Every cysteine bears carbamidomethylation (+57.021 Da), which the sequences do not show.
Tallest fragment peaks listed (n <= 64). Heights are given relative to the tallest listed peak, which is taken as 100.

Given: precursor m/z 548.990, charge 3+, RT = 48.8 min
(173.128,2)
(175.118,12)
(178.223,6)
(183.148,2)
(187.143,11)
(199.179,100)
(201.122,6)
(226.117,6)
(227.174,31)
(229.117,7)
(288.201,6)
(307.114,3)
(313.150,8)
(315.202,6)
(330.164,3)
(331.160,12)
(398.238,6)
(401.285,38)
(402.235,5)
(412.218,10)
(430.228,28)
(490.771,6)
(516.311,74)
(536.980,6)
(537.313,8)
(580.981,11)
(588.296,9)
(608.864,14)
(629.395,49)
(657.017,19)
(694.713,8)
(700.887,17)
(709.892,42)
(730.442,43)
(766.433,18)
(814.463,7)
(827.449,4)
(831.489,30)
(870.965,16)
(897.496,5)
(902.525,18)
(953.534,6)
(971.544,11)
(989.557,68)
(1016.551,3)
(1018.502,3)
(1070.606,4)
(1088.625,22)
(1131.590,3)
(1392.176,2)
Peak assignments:
ion	m/z
y1 +R	175.118
y2 +L	288.201
y3 +L	401.285
y4 +D	516.311
y5 +L	629.395
y5^2	315.202
y6 +T	730.442
y7 +T	831.489
y8 +A	902.525
y9 +S	989.557
y10 +V	1088.625
y11^2 +K	608.864
y13^2 +SD	709.892
y14^2 +L	766.433
b2 +LL	227.174
b8	814.463
b10 +TT	1016.551
y9-H2O	971.544
y10-H2O	1070.606
y13-H2O^2	700.887
b9-H2O	897.496
a2	199.179
LS-CO internal	173.128
LS internal	201.122
LD internal	229.117
SDK-H2O internal	313.150
TLD internal	330.164
SDK internal	331.160
SDKV internal	430.228
Interpretation: LLSDKVSATTLDLLR (0.99)
Molecular formula: C72H129N19O24
Observed mass: 1643.948 Da
Order not fixed by the main ion series: S3-D4

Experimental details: Sample source (organism): Mycolicibacterium smegmatis. The digesting enzyme was trypsin. Fragment spectra were generated by HCD and measured on Orbitrap Fusion Lumos.